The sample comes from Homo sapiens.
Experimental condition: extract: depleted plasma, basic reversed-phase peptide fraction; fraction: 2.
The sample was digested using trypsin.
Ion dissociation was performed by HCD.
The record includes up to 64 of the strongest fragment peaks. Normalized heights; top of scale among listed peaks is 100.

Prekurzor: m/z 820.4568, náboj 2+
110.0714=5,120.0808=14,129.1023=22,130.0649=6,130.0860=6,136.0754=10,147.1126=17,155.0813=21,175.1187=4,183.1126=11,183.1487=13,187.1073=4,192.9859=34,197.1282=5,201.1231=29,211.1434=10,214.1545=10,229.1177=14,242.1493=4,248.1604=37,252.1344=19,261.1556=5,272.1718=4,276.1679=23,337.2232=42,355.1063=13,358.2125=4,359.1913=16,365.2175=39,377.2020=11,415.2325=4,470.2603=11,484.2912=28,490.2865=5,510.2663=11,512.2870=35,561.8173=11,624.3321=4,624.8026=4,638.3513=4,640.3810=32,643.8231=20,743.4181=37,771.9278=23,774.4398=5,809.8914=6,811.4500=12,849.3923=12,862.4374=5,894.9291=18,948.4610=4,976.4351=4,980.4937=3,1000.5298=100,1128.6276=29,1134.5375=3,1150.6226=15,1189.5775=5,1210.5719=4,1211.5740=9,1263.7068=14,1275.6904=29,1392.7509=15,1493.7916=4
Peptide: PGPLFKPENGLLETK (very high)
Mods: none | Elemental formula: C76H122N18O22 | Mass error: +0.6 ppm | Explained intensity: 72% | Protein: Vitamin K-dependent protein S (PROS1, P07225) | Residues: 410-424 | Taxon: Homo sapiens | Residues whose order the peaks leave open: P7-E8, N9-L11
Assignments:
120.0808 → F immonium
129.1023 → y1-H2O
130.0860 → y1-NH3
147.1126 → y1
155.0813 → b2
183.1487 → PL-CO internal
211.1434 → PL internal
248.1604 → y2
252.1344 → b3
276.1679 → FK internal
337.2232 → a4
358.2125 → PLF internal
359.1913 → y3-H2O
365.2175 → b4
377.2020 → y3
415.2325 → GPLF internal
484.2912 → a5
490.2865 → y4
510.2663 → b10-H2O++
512.2870 → b5
624.3321 → PENGLL internal
638.3513 → y11++
640.3810 → b6
743.4181 → y13++
771.9278 → y14++
774.4398 → y7
811.4500 → p-H2O++
1000.5298 → y9
1128.6276 → y10
1150.6226 → b11
1263.7068 → b12
1275.6904 → y11
1392.7509 → b13
1493.7916 → b14